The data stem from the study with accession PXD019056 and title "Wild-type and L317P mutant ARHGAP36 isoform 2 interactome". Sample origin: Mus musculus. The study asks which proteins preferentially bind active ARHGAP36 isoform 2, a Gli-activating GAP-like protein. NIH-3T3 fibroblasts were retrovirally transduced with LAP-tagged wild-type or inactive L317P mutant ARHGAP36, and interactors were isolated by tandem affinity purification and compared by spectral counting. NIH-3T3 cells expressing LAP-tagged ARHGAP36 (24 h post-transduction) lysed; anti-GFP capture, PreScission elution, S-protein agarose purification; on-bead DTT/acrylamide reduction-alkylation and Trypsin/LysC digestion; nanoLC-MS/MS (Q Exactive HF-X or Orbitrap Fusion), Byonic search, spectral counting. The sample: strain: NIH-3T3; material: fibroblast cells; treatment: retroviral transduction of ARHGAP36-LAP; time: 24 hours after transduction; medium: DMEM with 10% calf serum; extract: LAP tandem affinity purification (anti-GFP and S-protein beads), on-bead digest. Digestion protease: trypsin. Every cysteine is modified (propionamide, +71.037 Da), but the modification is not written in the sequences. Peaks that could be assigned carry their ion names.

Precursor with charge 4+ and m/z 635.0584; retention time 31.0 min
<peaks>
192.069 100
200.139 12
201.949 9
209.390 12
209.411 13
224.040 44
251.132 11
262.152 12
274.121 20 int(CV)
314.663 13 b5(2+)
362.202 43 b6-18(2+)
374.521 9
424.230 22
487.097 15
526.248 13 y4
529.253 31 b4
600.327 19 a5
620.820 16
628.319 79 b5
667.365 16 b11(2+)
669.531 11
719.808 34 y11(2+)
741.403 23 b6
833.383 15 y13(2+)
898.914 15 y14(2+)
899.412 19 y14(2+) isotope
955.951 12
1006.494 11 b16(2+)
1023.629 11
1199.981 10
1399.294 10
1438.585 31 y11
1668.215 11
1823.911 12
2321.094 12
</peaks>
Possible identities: {"RPTCVIMVKPHEEYQETYDK": "90%"}
Elemental formula: C111H173N29O35S2
Share of listed intensity explained: 51%
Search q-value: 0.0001
From protein: H/ACA ribonucleoprotein complex subunit 2 (Nhp2, Q9CRB2)
Observed mass: 2536.204 Da